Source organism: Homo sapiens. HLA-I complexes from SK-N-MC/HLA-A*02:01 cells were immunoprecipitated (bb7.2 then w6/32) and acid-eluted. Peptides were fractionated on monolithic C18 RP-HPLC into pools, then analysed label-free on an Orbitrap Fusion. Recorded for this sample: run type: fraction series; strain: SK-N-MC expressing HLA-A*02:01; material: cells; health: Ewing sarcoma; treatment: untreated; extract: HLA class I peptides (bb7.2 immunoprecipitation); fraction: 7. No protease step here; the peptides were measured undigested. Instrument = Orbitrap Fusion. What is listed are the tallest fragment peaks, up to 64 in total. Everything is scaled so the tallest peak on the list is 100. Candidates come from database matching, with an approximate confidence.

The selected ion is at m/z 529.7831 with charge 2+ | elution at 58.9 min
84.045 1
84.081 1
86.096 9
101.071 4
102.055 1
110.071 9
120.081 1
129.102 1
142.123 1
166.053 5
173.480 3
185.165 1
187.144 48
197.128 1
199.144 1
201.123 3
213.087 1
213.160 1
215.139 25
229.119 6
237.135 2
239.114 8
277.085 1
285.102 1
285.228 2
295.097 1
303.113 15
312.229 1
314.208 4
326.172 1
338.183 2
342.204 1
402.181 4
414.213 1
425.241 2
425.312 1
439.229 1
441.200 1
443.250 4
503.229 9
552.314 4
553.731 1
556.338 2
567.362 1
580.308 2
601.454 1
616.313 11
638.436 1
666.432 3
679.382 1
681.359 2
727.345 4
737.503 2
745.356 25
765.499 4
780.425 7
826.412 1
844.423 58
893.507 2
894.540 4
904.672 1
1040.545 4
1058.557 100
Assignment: TLVELTVHM(+15.99) [firm, 99%]
Molecular formula: C46H79N11O15S | Precursor mass error: +3.6 ppm | Explained intensity: 88% | Order not fixed by the main ion series: T1-L2
Fragment ions:
84.045	immonium E-H2O
86.096	immonium L/I
102.055	immonium E
110.071	immonium H
166.053	y1
185.165	internal LV-CO
187.144	a2
197.128	b2-H2O
201.123	internal TV
213.160	internal LV
215.139	b2
229.119	internal VE
237.135	internal VH
239.114	y2-CH4SO
285.102	y2-H2O
303.113	y2
314.208	b3
338.183	y3-CH4SO
342.204	internal LVE
402.181	y3
425.241	b4-H2O
439.229	y4-CH4SO
443.250	b4
503.229	y4
552.314	y5-CH4SO
556.338	b5
616.313	y5
681.359	y6-CH4SO
727.345	y6-H2O
745.356	y6
780.425	y7-CH4SO
826.412	y7-H2O
844.423	y7
893.507	b8
1058.557	precursor